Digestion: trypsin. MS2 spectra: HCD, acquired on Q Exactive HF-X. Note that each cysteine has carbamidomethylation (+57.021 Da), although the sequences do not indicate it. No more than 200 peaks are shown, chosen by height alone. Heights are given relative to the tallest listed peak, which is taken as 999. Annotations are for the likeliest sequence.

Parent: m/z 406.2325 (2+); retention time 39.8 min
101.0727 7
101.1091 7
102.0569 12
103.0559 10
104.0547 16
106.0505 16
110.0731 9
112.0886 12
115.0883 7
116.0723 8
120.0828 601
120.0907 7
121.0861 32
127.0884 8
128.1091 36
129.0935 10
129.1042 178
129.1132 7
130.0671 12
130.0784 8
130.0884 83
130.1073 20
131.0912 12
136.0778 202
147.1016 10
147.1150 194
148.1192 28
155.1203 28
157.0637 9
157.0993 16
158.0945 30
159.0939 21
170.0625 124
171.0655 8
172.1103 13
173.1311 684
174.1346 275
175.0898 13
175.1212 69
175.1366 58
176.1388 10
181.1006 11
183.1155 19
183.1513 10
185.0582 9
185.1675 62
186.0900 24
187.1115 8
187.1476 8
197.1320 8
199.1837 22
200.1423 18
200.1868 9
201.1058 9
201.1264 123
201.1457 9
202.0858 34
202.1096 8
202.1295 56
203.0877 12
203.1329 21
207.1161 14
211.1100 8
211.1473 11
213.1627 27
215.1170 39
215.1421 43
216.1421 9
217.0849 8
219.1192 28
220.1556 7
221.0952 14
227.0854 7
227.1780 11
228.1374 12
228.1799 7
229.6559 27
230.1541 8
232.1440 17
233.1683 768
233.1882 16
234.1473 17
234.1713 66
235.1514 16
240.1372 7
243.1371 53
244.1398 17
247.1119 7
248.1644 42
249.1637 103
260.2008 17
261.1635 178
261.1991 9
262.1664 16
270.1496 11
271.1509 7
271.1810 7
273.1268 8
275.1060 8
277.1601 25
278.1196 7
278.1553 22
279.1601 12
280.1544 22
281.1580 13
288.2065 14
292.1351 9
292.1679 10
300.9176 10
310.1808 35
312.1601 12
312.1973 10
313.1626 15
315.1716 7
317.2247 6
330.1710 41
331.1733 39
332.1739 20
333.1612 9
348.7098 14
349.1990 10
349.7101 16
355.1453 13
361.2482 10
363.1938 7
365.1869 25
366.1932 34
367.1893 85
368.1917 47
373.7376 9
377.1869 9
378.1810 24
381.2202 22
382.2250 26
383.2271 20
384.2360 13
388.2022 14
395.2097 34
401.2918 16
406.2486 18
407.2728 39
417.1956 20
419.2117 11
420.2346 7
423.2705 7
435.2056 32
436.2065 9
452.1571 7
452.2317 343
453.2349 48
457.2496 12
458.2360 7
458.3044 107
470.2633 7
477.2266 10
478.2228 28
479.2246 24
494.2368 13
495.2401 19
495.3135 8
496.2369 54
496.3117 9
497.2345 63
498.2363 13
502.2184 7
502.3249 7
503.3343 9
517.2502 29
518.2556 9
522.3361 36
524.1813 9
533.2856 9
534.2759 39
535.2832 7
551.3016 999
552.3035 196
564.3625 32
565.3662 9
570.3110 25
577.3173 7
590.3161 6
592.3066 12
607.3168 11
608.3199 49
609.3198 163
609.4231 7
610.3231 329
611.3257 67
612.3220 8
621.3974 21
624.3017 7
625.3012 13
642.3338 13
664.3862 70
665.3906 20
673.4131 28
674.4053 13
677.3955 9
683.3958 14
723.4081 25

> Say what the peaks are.
y1: 175.12
y2: 232.14
y3: 395.21
y4: 452.23
y5: 551.30
y6: 664.39
b2: 261.16
y1-NH3: 158.09
y2-NH3: 215.12
y3-NH3: 378.18
y4-NH3: 435.21
y5-NH3: 534.28
a2: 233.17
internal-VG-CO: 129.10
internal-VG: 157.10
internal-IV-CO: 185.17
internal-IV: 213.16
internal-GY: 221.10
internal-GYG: 278.12
internal-VGYG: 377.19
imm. R-NH3: 112.09
imm. F: 120.08
imm. Y: 136.08
imm. F isotope: 121.09
a2 isotope: 234.17
b2 isotope: 262.17
y4-NH3 isotope: 436.21
y4 isotope: 453.23
y5-NH3 isotope: 535.28
y5 isotope: 552.30
y6 isotope: 665.39

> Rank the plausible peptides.
FIVGYGR 99%